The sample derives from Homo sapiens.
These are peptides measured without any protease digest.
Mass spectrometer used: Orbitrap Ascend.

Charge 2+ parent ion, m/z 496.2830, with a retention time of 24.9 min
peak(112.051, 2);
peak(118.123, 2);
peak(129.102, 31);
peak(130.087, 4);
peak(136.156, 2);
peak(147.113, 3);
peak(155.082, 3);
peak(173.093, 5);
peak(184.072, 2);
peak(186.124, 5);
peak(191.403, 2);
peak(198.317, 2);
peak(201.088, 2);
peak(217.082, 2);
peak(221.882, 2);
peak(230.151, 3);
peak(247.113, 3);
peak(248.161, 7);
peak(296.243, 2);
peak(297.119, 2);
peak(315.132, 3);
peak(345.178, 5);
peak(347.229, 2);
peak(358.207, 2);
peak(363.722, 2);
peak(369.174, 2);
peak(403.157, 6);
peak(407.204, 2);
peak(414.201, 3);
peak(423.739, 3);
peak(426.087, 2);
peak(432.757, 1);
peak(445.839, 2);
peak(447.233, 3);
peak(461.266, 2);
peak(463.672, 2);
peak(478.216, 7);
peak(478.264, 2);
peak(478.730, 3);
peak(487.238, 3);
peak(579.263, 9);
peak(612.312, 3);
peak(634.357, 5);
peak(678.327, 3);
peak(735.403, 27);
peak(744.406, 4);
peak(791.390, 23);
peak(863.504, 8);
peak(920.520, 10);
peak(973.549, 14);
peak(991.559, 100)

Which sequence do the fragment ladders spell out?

Precursor m/z = 496.2830, charge = 2+, neutral mass = 990.551 Da.

y series, C-terminal residue first, counted from water plus a proton (19.018):
y1 147.113: +128.095 = K
y2 248.161: +101.048 = T
y3 347.229: +99.068 = V
y5 634.357: +287.128 = maybe M + R, or T + W; order not shown
y6 735.403: +101.046 = T
y7 863.504: +128.101 = K
y8 920.520: +57.016 = G
From the end of the y ladder to the whole peptide (MH+): 71.04 = A

b ions: N-terminus first, starting mass one proton (1.007):
b(n) 358.207: +357.200 = a gap, not read here
b(n) 744.406: +386.199 = a gap, not read here
From the end of the b ladder to the whole peptide (MH+, less water): 229.14 = maybe K + T; order not shown

The steps fix AGKT{287.128}VTK, where a mass stands for residues that they leave open.

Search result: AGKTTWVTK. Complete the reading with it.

287.128 = TW (calculated 287.127)
The peptide's calculated mass is 990.550 Da.

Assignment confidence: 0.99
Peak identities:
y1-18	129.102
y1-17	130.087
y1	147.113
y2-18	230.151
y2	248.161
y3	347.229
b4	358.207
y7-17^2	423.739
y5	634.357
y6	735.403
b7	744.406
y7	863.504
y8	920.520
prec	991.559